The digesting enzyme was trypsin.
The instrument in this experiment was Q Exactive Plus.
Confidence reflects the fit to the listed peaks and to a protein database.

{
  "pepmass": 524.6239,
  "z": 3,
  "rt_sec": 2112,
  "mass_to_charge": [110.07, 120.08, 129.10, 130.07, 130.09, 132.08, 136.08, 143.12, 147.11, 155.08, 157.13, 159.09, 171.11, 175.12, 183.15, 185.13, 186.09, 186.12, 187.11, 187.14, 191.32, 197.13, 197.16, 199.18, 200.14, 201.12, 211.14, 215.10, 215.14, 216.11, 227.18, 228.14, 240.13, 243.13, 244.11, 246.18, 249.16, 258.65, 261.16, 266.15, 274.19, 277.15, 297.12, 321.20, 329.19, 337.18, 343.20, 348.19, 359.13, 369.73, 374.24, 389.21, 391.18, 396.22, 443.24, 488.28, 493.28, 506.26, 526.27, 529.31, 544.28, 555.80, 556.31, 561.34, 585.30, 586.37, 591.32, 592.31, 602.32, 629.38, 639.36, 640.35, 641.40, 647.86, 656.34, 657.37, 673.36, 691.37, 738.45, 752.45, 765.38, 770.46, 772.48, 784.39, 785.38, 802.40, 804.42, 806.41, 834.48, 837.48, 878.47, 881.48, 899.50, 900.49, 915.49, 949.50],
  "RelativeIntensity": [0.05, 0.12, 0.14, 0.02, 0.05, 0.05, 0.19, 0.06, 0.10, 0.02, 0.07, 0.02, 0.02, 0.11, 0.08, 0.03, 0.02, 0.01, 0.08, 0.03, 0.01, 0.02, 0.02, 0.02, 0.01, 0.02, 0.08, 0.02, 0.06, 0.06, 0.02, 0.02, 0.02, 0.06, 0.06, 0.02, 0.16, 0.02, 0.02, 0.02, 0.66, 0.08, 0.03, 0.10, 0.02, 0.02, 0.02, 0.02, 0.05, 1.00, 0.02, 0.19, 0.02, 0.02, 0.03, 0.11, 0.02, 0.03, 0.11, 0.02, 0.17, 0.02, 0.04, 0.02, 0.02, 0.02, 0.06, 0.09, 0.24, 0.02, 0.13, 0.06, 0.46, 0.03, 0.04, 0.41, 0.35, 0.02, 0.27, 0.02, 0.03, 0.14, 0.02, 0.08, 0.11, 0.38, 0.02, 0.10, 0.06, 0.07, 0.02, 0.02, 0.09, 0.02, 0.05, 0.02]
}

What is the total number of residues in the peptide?
13 residues in total.

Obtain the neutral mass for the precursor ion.
1570.850 Da, the result of (m/z minus 1.00728) times 3.

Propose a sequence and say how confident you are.
KWQTLIEANVDVR (secure)

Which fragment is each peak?
y1 175.12; y2 274.19; y3 389.21; y4 488.28; y5 602.32; y6 673.36; y6(2+) 337.18; y7 802.40; y8 915.49; b3 443.24; b4 544.28; b5 657.37; b5(2+) 329.19; b6 770.46; b7 899.50; y5-17 585.30; y6-17 656.34; y7-18 784.39; y7-17 785.38; y10-18(2+) 556.31; b4-18 526.27; b5-18 639.36; b6-18 752.45; b7-18 881.48; a5 629.38; internal AN 186.09; internal VD-28 187.11; internal TL-28 187.14; internal TL-18 197.13; internal LI-28 199.18; internal VD 215.10; internal TL 215.14; internal LI 227.18; internal IE 243.13; internal QTL 343.20; Imm-W 159.09

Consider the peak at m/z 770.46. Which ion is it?
Peak at m/z 770.46, assigned b6: the first 6 residues (KWQTLI), charge 1+.

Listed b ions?
b3, b4, b5, b6 and b7.

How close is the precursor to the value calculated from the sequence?
That is an error of +2.0 ppm, since the calculated m/z is 524.6229.

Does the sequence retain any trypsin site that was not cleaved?
Uncut after K1; total 1.